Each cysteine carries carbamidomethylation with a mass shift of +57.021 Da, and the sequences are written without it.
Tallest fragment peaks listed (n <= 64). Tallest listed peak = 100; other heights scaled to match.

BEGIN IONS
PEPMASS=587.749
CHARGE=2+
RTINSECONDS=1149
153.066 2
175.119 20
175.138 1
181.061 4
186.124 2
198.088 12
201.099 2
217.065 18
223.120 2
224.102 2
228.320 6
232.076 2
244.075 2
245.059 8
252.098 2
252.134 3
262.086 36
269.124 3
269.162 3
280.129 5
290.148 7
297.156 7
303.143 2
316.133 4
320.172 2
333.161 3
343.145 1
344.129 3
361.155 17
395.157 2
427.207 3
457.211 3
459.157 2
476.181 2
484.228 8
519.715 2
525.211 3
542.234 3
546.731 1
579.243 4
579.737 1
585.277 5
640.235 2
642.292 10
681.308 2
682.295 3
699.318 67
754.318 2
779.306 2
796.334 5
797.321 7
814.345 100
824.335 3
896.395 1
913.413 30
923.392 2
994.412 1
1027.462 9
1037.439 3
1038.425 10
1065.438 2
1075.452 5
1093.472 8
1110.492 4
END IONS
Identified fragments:
- y1+, 175.119
- b2-CH4SO+, 198.088
- b2-H2O+, 244.075
- b2-NH3+, 245.059
- b2+, 262.086
- y2+, 290.148
- b3-CH4SO+, 297.156
- a3+, 333.161
- b3-H2O+, 343.145
- b3-NH3+, 344.129
- b3+, 361.155
- y3+, 427.207
- y9++, 457.211
- b4-NH3+, 459.157
- b4+, 476.181
- y4+, 484.228
- parent-NH3++, 579.243
- y5+, 585.277
- y6+, 642.292
- y7-H2O+, 681.308
- y7-NH3+, 682.295
- y7+, 699.318
- y8-H2O+, 796.334
- y8-NH3+, 797.321
- y8+, 814.345
- y9-NH3+, 896.395
- y9+, 913.413
- y10+, 1027.462
Top hit: M(+15.99)NVDGGTGHDR
Conf.: 85%
Other possibilities: M(+15.99)NVDGSAGHDR, 10%
Different peptides fit this precursor.
Modifications: oxidation on M1; Molecular formula: C44H71N17O19S; Order not fixed by the main ion series: none

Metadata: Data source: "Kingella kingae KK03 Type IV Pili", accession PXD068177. Organism of origin: Kingella kingae PYKK081. Pili sheared from plate-grown bacteria, ultracentrifuged and ammonium sulfate precipitated; PreOmics iST in-solution LysC/trypsin digestion; nano UPLC on Orbitrap Exploris 480, data-dependent acquisition; MaxQuant search. Protein digestion was performed with trypsin. Spectra were acquired on Orbitrap Exploris 480.